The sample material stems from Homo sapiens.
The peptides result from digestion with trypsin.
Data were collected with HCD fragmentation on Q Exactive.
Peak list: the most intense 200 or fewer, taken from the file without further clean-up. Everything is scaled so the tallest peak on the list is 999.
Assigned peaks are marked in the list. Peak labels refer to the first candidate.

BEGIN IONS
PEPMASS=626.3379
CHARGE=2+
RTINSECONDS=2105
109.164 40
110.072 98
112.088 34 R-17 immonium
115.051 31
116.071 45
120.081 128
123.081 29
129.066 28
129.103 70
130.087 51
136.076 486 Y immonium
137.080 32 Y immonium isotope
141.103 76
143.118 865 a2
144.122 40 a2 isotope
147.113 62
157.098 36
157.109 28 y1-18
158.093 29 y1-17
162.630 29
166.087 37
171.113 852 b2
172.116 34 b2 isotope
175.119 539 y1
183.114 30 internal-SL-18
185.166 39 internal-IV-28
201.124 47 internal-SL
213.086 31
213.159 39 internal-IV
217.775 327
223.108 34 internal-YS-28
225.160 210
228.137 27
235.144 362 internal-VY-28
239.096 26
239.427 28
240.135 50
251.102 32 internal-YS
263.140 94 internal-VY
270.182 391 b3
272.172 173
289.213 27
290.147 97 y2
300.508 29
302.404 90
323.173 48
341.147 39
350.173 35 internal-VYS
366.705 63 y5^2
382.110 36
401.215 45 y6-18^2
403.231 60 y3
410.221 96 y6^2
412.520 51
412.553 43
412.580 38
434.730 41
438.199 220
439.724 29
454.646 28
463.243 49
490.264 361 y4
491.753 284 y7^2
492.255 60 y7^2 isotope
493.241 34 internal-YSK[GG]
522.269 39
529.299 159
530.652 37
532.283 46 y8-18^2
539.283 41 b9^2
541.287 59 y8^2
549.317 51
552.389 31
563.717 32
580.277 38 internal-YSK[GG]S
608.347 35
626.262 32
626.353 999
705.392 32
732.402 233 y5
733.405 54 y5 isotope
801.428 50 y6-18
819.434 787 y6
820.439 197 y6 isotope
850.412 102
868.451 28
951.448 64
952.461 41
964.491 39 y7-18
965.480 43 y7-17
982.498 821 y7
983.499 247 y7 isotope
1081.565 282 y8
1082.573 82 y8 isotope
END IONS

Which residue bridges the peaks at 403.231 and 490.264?
Here the gap is 87.033, a match for serine (S) with its residue mass of 87.032.

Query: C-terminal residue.
Arginine (R).

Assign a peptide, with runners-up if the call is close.
GIVYSK[GG]SLDR - 99%

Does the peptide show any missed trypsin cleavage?
No missed cleavages.

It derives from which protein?
Sortilin (SORT1, Q99523), residues 383 to 392.

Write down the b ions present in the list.
b2, b3 and b9.